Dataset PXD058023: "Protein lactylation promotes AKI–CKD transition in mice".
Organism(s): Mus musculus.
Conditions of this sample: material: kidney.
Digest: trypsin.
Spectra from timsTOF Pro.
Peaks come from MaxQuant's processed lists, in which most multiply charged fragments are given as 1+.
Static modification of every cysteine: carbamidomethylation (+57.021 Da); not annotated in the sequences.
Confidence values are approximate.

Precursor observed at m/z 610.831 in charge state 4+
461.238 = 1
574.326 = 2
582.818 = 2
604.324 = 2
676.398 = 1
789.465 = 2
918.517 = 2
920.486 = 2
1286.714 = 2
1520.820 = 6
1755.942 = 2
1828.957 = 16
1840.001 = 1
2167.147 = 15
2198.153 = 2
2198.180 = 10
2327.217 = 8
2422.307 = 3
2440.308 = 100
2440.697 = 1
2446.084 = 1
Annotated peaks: 461.238 y4, 574.326 y5 +L, 1286.714 y10, 1520.820 y12 +PH, 2198.180 y18, 2327.217 y19 +E, 920.486 b8, 2440.308 precursor
Match: LEDTVKPHPHFLTHK(+86.04)LADQK, 35%